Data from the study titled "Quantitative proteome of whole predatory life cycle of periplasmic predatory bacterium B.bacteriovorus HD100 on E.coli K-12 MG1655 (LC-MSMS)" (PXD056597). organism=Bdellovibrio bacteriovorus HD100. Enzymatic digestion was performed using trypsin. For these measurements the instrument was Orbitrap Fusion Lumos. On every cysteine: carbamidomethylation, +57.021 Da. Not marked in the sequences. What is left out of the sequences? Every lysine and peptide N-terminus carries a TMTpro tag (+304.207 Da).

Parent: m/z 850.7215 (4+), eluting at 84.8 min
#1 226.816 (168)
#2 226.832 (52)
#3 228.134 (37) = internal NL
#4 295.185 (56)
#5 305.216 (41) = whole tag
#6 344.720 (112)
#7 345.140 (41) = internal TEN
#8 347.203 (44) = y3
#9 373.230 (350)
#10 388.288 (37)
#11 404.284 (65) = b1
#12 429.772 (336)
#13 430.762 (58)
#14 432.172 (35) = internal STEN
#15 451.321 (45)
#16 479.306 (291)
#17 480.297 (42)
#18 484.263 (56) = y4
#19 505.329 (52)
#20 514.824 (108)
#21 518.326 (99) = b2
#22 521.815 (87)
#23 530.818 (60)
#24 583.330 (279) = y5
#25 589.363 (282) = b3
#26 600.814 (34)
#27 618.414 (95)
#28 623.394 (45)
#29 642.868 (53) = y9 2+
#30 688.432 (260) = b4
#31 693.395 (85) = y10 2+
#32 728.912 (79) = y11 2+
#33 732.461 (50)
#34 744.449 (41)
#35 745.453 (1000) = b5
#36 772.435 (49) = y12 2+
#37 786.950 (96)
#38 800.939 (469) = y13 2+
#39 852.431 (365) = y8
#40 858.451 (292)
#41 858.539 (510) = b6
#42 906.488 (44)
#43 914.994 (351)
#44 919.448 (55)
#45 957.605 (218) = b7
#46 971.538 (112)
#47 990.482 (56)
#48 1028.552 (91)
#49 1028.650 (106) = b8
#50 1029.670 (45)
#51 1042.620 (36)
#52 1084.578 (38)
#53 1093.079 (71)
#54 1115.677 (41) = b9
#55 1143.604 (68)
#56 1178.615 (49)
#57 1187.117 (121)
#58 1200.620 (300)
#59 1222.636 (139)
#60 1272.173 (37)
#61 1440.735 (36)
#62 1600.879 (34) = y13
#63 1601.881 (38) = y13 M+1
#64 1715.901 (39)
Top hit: VNAVGLVASTENLINGSATKPGDVHTAR
Match confidence: 90%
Modified residues: only the fixed ones; Elemental formula: C134[13C]14H249N39[15N]4O47; Calculated monoisotopic mass: 3398.8767 Da; Matched intensity: 51%; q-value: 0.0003; Protein match: Probable cytosol aminopeptidase (pepA, Q6MH10); Protein positions: 309-336; Protein's organism: Bdellovibrio bacteriovorus; Neutral mass: 3398.857 Da; Residues whose order the peaks leave open: T10-N15, P21-D23, T26-R28